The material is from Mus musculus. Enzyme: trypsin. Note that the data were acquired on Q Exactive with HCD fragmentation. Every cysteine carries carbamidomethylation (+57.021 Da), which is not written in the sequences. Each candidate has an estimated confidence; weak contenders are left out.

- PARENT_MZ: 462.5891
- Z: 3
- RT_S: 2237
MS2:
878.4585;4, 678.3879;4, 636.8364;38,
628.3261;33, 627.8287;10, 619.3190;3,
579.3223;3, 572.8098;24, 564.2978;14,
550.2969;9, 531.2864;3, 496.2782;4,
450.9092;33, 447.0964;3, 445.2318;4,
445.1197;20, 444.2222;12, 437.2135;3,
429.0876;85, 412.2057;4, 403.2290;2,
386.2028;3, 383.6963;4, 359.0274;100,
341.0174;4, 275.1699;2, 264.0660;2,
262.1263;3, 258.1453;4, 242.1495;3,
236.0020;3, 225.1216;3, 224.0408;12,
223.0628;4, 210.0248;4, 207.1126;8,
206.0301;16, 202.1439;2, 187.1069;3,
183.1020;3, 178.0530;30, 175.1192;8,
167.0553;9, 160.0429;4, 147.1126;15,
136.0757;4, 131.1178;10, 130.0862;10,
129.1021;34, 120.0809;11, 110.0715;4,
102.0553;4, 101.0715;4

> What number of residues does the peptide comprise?
Length: 11 residues.

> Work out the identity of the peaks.
y1 at 147.1126 | y2 at 275.1699 | y3 at 403.2290 | y4 at 550.2969 | y5 at 678.3879 | y7 at 878.4585 | y8++ at 496.2782 | y9++ at 572.8098 | y10++ at 636.8364 | b2 at 242.1495 | b5 at 579.3223 | y1-H2O at 129.1021 | y1-NH3 at 130.0862 | y2-NH3 at 258.1453 | y3-NH3 at 386.2028 | y9-NH3++ at 564.2978 | y10-H2O++ at 627.8287 | y10-NH3++ at 628.3261 | b2-NH3 at 225.1216 | Imm-Q at 101.0715 | Imm-E at 102.0553 | Imm-H at 110.0715 | Imm-F at 120.0809

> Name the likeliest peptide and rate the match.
{"LQH[+15.9949]LAEKFQQK": "probable"}

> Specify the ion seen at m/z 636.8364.
m/z 636.8364 = y10++; the last 10 residues (QHLAEKFQQK), charge 2+.

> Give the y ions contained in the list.
y1, y2, y3, y4, y5, y7, y8, y9 and y10.

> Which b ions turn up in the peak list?
b2 and b5.

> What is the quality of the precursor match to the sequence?
Calculated m/z: 462.5894; error: -0.6 ppm.